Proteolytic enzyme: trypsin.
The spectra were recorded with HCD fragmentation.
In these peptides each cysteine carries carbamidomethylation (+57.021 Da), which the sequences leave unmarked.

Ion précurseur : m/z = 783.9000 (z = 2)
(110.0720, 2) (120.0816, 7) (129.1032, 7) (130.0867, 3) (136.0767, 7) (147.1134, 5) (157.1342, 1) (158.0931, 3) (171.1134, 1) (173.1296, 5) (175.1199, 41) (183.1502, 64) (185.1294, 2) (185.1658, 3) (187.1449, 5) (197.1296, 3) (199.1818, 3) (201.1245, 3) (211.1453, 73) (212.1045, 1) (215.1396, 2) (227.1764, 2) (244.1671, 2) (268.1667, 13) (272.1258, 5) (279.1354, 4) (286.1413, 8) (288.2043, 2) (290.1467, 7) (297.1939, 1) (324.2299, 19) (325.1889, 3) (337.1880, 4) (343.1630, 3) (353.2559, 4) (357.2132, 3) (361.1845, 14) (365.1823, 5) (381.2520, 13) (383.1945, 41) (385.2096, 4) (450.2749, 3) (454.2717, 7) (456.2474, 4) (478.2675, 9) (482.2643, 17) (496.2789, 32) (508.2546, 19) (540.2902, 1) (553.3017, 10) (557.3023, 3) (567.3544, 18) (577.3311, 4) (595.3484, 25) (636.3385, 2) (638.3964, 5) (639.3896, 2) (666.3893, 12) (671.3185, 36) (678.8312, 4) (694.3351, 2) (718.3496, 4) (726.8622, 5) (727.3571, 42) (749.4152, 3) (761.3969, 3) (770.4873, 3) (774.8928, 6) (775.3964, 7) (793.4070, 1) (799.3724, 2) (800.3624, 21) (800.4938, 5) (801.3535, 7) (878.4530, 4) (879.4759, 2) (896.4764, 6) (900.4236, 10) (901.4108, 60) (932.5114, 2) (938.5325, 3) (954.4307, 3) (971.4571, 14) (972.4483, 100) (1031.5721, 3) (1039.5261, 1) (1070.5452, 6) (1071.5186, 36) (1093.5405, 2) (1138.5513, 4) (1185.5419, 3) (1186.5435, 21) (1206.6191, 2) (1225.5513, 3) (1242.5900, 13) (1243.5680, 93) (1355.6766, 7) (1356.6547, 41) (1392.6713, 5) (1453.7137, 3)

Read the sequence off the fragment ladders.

The 2+ precursor ion, m/z 783.9000, has neutral mass 1565.785 Da.

y series, read from the C-terminus, beginning at water plus a proton (19.018):
y1 175.1199: +156.1021 = R
y2 290.1467: +115.0268 = D
y3 361.1845: +71.0378 = A
y4 508.2546: +147.0701 = F
y5 671.3185: +163.0639 = Y
y6 800.3624: +129.0439 = perhaps E
y7 901.4108: +101.0484 = T
y8 972.4483: +71.0375 = A
y9 1071.5186: +99.0703 = V
y10 1186.5435: +115.0249 = D
y11 1243.5680: +57.0245 = G
y12 1356.6547: +113.0867 = L/I
y13 1453.7137: +97.0590 = P
Last y ion to MH+: 113.08 = L/I

The b-ion series, read from the N-terminus, with a start of 1.007 (one proton):
b2 211.1453: +210.1380 = a gap, perhaps L/I + P
b3 324.2299: +113.0846 = L/I
b4 381.2520: +57.0221 = G
b5 496.2789: +115.0269 = D
b6 595.3484: +99.0695 = V
b7 666.3893: +71.0409 = A
b9 896.4764: +230.0871 = a gap, perhaps E + T
b11 1206.6191: +310.1427 = a gap, perhaps F + Y
b13 1392.6713: +186.0522 = a gap, perhaps A + D, or E + G
From the last b ion to the whole peptide (MH+ - H2O): 156.11 = R

Combined: LPLGDVAT<129.0439>YFADR. These steps give only the mass of each gap. L is written for L/I.

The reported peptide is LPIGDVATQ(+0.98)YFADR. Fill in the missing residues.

Q(+0.98) accounts for the 129.0439 gap (calc. 129.043).
The whole peptide comes to 1565.773 Da, against 1565.785 measured.

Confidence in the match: near certain
Labelled peaks: {"y1+": 175.1199, "y2+": 290.1467, "y3+": 361.1845, "y4+": 508.2546, "y5+": 671.3185, "y6+": 800.3624, "y7+": 901.4108, "y8+": 972.4483, "y9+": 1071.5186, "y10+": 1186.5435, "y11+": 1243.5680, "y12+": 1356.6547, "y12++": 678.8312, "y13+": 1453.7137, "y13++": 727.3571, "b2+": 211.1453, "b3+": 324.2299, "b4+": 381.2520, "b5+": 496.2789, "b6+": 595.3484, "b7+": 666.3893, "b9+": 896.4764, "b11+": 1206.6191, "b13+": 1392.6713, "y1-NH3+": 158.0931, "y8-H2O+": 954.4307, "y11-H2O+": 1225.5513, "y13-H2O++": 718.3496, "b5-H2O+": 478.2675, "a2+": 183.1502, "a4+": 353.2559, "a6+": 567.3544, "prec-H2O++": 774.8928, "int(IG)": 171.1134, "int(PIG)": 268.1667, "int(GDV)": 272.1258, "int(IGD)": 286.1413, "int(GDVA)": 343.1630, "int(PIGD)": 383.1945, "int(IGDV)": 385.2096, "int(PIGDV)": 482.2643, "int(PIGDVA)": 553.3017, "Imm-F": 120.0816, "Imm-Y": 136.0767, "prec-H2O++ M+1": 775.3964}